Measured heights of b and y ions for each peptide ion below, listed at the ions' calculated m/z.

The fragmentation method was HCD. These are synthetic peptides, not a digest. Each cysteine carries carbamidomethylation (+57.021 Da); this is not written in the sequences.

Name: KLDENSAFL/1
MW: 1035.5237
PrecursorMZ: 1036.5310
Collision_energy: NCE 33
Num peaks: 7
242.186 220 b2
357.213 619 b3
486.256 639 b4
600.299 470 b5
687.331 619 b6
758.368 999 b7
905.436 939 b8

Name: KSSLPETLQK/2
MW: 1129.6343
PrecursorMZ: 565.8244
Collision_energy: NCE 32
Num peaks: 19
147.113 210 y1
216.134 120 b2
275.171 150 y2
303.166 30 b3
358.203 40 y6 2+
372.200 10 b7 2+
388.255 180 y3
416.250 170 b4
458.261 30 y8 2+
489.303 160 y4
618.346 20 y5
642.346 70 b6
715.398 999 y6
743.393 110 b7
828.483 140 y7
856.477 160 b8
915.515 320 y8
984.536 150 b9
1002.547 629 y9

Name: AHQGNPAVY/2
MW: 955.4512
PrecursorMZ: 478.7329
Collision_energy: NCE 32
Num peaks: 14
182.081 480 y1
209.103 70 b2
254.617 80 b5 2+
281.150 280 y2
303.143 500 b6 2+
337.162 80 b3
338.662 180 b7 2+
388.196 20 b8 2+
394.183 30 b4
449.239 20 y4
508.226 999 b5
605.279 60 b6
676.316 809 b7
775.385 160 b8

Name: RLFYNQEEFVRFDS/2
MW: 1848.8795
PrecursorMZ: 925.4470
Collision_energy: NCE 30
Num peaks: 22
221.077 20 y2
270.192 30 b2
368.145 30 y3
524.246 30 y4
540.759 40 b8 2+
580.324 30 b4
623.315 20 y5
694.367 30 b5
741.878 180 b11 2+
770.383 100 y6
815.412 30 b12 2+
822.426 30 b6
872.926 999 b13 2+
899.426 70 y7
951.468 100 b7
1028.468 30 y8
1080.511 150 b8
1156.527 20 y9
1227.579 80 b9
1270.570 30 y10
1326.648 80 b10
1580.702 20 y12

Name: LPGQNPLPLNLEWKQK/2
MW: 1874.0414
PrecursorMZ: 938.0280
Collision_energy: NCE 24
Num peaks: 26
211.144 60 b2
275.171 290 y2
396.224 210 b4
403.266 210 y3
510.267 709 b5
589.346 400 y4
607.320 70 b6
718.388 60 y5
720.404 759 b7
740.420 40 y12 2+
804.449 50 y13 2+
817.457 40 b8
831.472 50 y6
832.960 639 y14 2+
864.975 589 b15 2+
881.486 999 y15 2+
930.541 190 b9
945.515 110 y7
1044.584 60 b10
1155.652 819 y9
1157.668 40 b11
1286.710 410 b12
1365.789 659 y11
1472.790 50 b13
1479.832 60 y12
1600.885 60 b14

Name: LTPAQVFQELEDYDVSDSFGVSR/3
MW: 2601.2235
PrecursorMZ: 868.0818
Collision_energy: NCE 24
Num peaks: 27
175.119 60 y1
215.139 90 b2
262.151 220 y2
361.219 50 y3
383.229 50 b4
418.241 160 y4
477.238 40 y9 2+
511.287 70 b5
565.309 120 y5
610.356 330 b6
652.341 250 y6
757.424 140 b7
767.368 340 y7
854.400 999 y8
859.381 30 y15 2+
885.483 110 b8
953.469 270 y9
1014.525 160 b9
1068.496 330 y10
1127.609 130 b10
1231.559 60 y11
1256.652 100 b11
1346.586 90 y12
1371.679 130 b12
1475.629 60 y13
1534.742 50 b13
1649.769 100 b14

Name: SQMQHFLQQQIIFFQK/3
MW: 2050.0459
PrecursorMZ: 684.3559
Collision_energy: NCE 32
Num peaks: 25
147.113 220 y1
216.098 849 b2
275.171 310 y2
347.138 80 b3
422.240 639 y3
436.708 50 b7 2+
475.197 40 b4
500.737 160 b8 2+
564.766 200 b9 2+
569.308 979 y4
612.256 260 b5
628.796 240 b10 2+
682.392 999 y5
759.324 430 b6
788.935 60 y12 2+
795.476 649 y6
872.408 589 b7
918.485 70 y14 2+
923.535 280 y7
1000.467 430 b8
1051.594 150 y8
1128.526 180 b9
1179.652 60 y9
1256.584 100 b10
1369.668 40 b11

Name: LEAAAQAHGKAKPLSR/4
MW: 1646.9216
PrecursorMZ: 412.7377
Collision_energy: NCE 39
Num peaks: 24
175.119 190 y1
236.648 150 y4 2+
243.134 190 b2
262.151 120 y2
314.171 30 b3
331.870 10 y9 3+
375.235 160 y3
400.261 10 y7 2+
421.914 20 y12 3+
428.772 90 y8 2+
472.288 999 y4
497.301 390 y9 2+
532.820 180 y10 2+
588.828 100 b12 2+
596.849 50 y11 2+
600.383 180 y5
632.368 170 y12 2+
667.886 70 y13 2+
671.420 360 y6
703.405 20 y14 2+
799.515 160 y7
856.536 559 y8
993.595 130 y9
1064.632 60 y10

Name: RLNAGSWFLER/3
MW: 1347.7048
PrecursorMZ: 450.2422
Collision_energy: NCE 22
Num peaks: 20
175.119 70 y1
209.126 40 y3 2+
228.140 30 b4 2+
256.651 50 b5 2+
282.661 200 y4 2+
300.167 40 b6 2+
304.162 200 y2
375.700 140 y5 2+
393.206 60 b7 2+
417.246 769 y3
419.216 20 y6 2+
455.272 100 b4
466.741 20 b8 2+
512.294 290 b5
564.314 999 y4
599.326 579 b6
750.393 170 y5
785.405 340 b7
837.425 50 y6
932.474 50 b8

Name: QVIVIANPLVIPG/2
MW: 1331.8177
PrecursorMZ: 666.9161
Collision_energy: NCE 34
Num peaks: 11
173.092 999 y2
228.134 70 b2
286.176 110 y3
341.218 70 b3
440.287 90 b4
553.371 60 b5
624.408 60 b6
738.451 330 b7
835.504 50 b8
948.588 50 b9
1047.656 20 b10

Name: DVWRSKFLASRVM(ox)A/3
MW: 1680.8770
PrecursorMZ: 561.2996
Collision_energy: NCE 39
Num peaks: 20
215.103 165 b2
237.090 72 y2
336.159 41 y3
386.709 10 b6 2+
401.182 21 b3
460.243 360 b7 2+
492.260 31 y4
516.785 72 b8 2+
552.303 21 b9 2+
557.283 144 b4
579.292 433 y5
641.358 41 y11 2+
644.315 82 b5
650.329 999 y6
673.870 41 b11 2+
734.398 278 y12 2+
763.413 381 y7
772.410 587 b6
910.482 103 y8
919.478 93 b7

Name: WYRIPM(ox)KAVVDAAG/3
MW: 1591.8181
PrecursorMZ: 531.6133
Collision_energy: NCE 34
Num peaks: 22
147.076 579 y2
218.114 20 y3
350.150 50 b2
487.752 60 y10 2+
496.263 120 b7 2+
506.251 330 b3
531.277 999 y6
531.781 719 b8 2+
544.294 20 y11 2+
581.315 360 b9 2+
602.314 100 y7
619.335 450 b4
622.345 60 y12 2+
630.850 170 b10 2+
688.363 250 b11 2+
716.388 130 b5
723.882 120 b12 2+
863.423 230 b6
991.518 40 b7
1062.555 70 b8
1161.624 30 b9
1260.692 30 b10